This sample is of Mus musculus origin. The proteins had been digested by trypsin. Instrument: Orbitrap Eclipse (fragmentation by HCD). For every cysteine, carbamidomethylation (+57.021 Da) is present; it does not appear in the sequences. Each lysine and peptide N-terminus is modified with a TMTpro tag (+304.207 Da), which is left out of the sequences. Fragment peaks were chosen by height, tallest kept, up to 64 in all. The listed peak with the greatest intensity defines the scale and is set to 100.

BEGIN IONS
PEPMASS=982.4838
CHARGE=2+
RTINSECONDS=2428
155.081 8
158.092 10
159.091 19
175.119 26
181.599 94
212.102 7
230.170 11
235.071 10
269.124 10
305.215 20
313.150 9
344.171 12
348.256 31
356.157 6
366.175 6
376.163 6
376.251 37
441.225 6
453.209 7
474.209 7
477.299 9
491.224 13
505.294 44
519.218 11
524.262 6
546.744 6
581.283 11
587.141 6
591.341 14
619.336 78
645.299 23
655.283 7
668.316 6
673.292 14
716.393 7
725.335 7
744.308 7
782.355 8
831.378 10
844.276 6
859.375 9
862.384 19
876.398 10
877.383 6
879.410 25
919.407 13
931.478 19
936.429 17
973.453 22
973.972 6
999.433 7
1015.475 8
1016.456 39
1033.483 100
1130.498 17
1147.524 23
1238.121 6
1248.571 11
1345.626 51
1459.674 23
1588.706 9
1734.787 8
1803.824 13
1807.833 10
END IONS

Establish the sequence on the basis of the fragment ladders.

The precursor at m/z 982.4838, charge 2+, has a neutral mass of 1962.953 Da.

The y ions, taken from the C-terminus, build up from water plus a proton (19.018):
y1 175.119: +156.101 = R
y3 524.262: +349.143 = perhaps W + Y (order unknown)
y4 581.283: +57.021 = G
y5 668.316: +87.033 = S
y6 725.335: +57.019 = G
y7 782.355: +57.020 = G
y8 879.410: +97.055 = P
y9 936.429: +57.019 = G
y10 1033.483: +97.054 = P
y11 1147.524: +114.041 = N
y12 1248.571: +101.047 = T
y13 1345.626: +97.055 = P
y14 1459.674: +114.048 = N
y15 1588.706: +129.032 = E
Between the last y ion and the whole peptide (MH+): 375.25 = A with the terminal +304.21

b ladder from the N-terminus, baseline proton = 1.007:
b1 376.251: +375.244 = A with the terminal +304.21
b2 505.294: +129.043 = E
b3 619.336: +114.042 = N
b4 716.393: +97.057 = P
b6 931.478: +215.085 = perhaps N + T, or Q + S (order unknown)

Partial sequence: AENPTNPGPGGSG<gap 349.143>R.

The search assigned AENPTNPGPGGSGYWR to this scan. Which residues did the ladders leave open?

- YW: calculated 349.143, observed 349.143
Its calculated mass is 1962.951 Da, and the precursor gives 1962.953.

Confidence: confident
Fragment assignments: 1033.483 y10; 619.336 b3; 1345.626 y13; 505.294 b2; 1016.456 y10-NH3; 376.251 b1; 348.256 a1; 175.119 y1; 879.410 y8; 1459.674 y14; 1147.524 y11; 305.215 whole tag; 159.091 Imm-W; 862.384 y8-NH3; 931.478 b6; 1130.498 y11-NH3; 936.429 y9; 591.341 a3; 919.407 y9-NH3; 344.171 y2-NH3; 581.283 y4; 1248.571 y12; 519.218 int PGGSGY; 158.092 y1-NH3; 269.124 int NPG; 1588.706 y15; 313.150 int NPT; 477.299 a2; 155.081 int PG; 782.355 y7; 1015.475 y10-H2O; 212.102 int NP; 725.335 y6; 453.209 int PGPGGS; 716.393 b4; 524.262 y3; 973.972 parent-NH3 2+; 366.175 int NPGP; 668.316 y5; 356.157 int PGGSG